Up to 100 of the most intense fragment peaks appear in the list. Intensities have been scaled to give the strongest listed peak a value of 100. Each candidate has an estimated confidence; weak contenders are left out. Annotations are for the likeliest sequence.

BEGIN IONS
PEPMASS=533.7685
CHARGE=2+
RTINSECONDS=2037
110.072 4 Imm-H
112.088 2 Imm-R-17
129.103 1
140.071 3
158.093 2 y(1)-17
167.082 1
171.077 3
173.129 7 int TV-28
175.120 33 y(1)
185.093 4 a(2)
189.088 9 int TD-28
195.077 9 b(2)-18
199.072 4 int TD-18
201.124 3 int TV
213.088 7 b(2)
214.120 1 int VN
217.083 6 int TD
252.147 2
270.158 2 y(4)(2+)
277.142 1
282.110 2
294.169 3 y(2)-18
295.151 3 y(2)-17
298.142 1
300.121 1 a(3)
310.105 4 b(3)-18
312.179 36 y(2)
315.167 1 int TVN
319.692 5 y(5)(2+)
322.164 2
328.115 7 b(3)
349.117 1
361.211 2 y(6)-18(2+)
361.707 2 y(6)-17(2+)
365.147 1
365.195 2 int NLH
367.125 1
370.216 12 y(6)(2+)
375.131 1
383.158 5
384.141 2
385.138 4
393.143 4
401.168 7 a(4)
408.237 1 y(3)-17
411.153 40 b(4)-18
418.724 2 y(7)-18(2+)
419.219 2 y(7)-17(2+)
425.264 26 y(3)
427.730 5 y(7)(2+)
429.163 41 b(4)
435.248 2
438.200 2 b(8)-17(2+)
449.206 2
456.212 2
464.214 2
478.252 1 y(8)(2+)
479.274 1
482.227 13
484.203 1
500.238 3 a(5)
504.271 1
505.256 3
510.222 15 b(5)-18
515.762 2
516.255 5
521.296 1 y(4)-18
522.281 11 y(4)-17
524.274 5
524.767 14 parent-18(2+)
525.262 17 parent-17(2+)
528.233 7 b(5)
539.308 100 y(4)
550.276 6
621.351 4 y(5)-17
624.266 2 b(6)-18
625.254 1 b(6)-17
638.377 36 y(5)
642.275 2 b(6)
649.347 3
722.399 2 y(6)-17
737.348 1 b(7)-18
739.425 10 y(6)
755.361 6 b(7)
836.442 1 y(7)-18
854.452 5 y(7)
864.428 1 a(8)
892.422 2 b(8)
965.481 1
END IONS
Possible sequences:
* (-17.03)-QTDTVNLHR | 99%
Calculated monoisotopic mass: 1065.5203 Da
Precursor mass error: +2.0 ppm
Share of listed intensity explained: 86%
From protein: Ras-related protein Rab-9A (RAB9A, P51151)
Protein positions: 184-192
Taxon: Homo sapiens
Precursor neutral mass: 1065.522 Da

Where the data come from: Sample origin: Homo sapiens. The fragmentation method was HCD.